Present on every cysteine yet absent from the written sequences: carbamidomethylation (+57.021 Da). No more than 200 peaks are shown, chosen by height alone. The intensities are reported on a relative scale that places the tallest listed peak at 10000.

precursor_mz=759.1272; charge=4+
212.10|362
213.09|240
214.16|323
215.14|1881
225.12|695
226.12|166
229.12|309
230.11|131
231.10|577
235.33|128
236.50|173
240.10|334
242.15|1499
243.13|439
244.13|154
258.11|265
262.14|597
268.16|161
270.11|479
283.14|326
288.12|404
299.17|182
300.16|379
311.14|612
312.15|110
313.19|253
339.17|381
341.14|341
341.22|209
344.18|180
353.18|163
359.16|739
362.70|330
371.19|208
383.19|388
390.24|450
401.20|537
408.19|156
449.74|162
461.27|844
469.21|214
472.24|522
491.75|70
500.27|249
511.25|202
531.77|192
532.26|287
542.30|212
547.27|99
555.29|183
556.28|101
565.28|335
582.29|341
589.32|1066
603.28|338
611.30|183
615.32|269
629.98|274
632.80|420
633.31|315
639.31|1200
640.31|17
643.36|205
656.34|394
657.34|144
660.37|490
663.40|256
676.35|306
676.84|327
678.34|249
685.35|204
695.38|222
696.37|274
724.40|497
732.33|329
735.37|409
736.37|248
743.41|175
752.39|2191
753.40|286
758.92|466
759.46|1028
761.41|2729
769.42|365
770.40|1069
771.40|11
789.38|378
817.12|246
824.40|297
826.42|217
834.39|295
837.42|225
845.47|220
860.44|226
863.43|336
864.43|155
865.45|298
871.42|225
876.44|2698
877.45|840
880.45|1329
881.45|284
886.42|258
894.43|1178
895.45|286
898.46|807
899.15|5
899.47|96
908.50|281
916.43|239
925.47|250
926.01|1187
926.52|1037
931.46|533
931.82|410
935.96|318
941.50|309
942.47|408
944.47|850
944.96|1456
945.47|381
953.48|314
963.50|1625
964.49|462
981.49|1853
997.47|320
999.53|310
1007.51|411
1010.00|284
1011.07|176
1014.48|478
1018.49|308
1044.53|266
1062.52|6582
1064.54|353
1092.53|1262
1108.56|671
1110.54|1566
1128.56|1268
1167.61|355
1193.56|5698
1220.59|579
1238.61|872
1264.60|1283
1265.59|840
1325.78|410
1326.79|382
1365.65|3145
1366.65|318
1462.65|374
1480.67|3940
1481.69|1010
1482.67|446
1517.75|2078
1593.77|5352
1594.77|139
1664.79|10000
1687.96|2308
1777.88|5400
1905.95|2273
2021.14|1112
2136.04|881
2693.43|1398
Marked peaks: 262.14 -> y2, 390.24 -> y3, 461.27 -> y4, 660.37 -> y6, 761.41 -> y7, 876.44 -> y8, 1062.52 -> y9, 531.77 -> y9^2, 1193.56 -> y10, 1264.60 -> y11, 632.80 -> y11^2, 1365.65 -> y12, 1480.67 -> y13, 1593.77 -> y14, 1664.79 -> y15, 1777.88 -> y16, 1905.95 -> y17, 953.48 -> y17^2, 2136.04 -> y19, 243.13 -> b2, 770.40 -> b7, 898.46 -> b8, 449.74 -> b8^2, 999.53 -> b9, 1128.56 -> b10, 685.35 -> b12^2, 244.13 -> y2-H2O, 743.41 -> y7-H2O, 1044.53 -> y9-H2O, 1462.65 -> y13-H2O, 732.33 -> y13-NH3^2, 824.40 -> y15-NH3^2, 944.47 -> y17-H2O^2, 944.96 -> y17-NH3^2, 225.12 -> b2-H2O, 339.17 -> b3-H2O, 582.29 -> b5-H2O, 639.31 -> b6-H2O, 752.39 -> b7-H2O, 880.45 -> b8-H2O, 981.49 -> b9-H2O, 491.75 -> b9-NH3^2, 1110.54 -> b10-H2O, 556.28 -> b10-NH3^2, 1238.61 -> b11-H2O, 676.35 -> b12-H2O^2, 676.84 -> b12-NH3^2, 826.42 -> b15-NH3^2, 215.14 -> a2, 212.10 -> internal-QT-H2O, 213.09 -> internal-TE-H2O, 214.16 -> internal-IQ-CO, 229.12 -> internal-LD, 230.11 -> internal-QT, 231.10 -> internal-TE, 240.10 -> internal-EQ-H2O, 242.15 -> internal-IQ, 258.11 -> internal-EQ, 270.11 -> internal-DTA-H2O, 288.12 -> internal-DTA, 299.17 -> internal-GIQ, 300.16 -> internal-ALD, 313.19 -> internal-QLA, 341.14 -> internal-QTE-H2O, 353.18 -> internal-EQL-H2O, 359.16 -> internal-QTE, 371.19 -> internal-EQL, 401.20 -> internal-ALDT, 472.24 -> internal-IQTE, 640.31 -> b6-H2O 13C, 753.40 -> b7-H2O 13C, 771.40 -> b7 13C, 881.45 -> b8-H2O 13C, 899.47 -> b8 13C, 1366.65 -> y12 13C, 1594.77 -> y14 13C
Proposed peptide: ELNDKGIQTEQLALDTAMWDTAQAKDK (prob. 0.99)
Chemical formula: C129H209N35O47S | Error: +1.2 ppm | Bond coverage: 19 of 26 | Residues whose order the peaks leave open: E1-L2, N3-I7, A22-Q23, D26-K27

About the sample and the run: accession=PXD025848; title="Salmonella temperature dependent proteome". The sample was sourced from Salmonella enterica subsp. enterica serovar Typhimurium str. 14028S. For digestion, trypsin was used. The instrument in this experiment was Q Exactive.